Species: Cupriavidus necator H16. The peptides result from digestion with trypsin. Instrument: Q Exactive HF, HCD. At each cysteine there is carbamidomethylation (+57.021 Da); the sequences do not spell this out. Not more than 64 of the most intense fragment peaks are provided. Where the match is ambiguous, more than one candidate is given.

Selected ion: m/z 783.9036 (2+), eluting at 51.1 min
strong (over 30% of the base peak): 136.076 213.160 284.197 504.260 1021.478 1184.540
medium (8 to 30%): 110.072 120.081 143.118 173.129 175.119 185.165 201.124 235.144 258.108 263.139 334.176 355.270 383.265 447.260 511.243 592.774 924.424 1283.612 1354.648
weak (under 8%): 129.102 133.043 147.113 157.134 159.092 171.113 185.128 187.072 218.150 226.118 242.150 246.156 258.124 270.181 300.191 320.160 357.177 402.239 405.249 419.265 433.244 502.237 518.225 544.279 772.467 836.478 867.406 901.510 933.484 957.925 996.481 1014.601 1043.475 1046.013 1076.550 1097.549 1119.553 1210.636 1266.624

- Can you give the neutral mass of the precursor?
  By the relation M = (m/z − 1.00728) × 2, M is 1565.793 Da.

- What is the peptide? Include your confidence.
  VIAVYPGTFDPMTR - confident, 99%

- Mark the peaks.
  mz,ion
1021.478,y9+
284.197,b3+
504.260,y4+
136.076,immonium Y
1184.540,y10+
213.160,b2+
185.165,a2+
235.144,internal VY-CO
383.265,b4+
511.243,y9++
355.270,a4+
120.081,immonium F
1354.648,y12+
175.119,y1+
924.424,y8+
447.260,internal IAVY
263.139,internal VY
143.118,internal AV-CO
592.774,y10++
334.176,internal AVY
1283.612,y11+
171.113,internal AV
185.128,internal IA
518.225,internal PGTFD
157.134,internal IA-CO
502.237,y9-H2O++
867.406,y7+

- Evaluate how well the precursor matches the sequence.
  Computed m/z 783.9029, giving +0.9 ppm error.

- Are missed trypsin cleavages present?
  Missed sites: 0.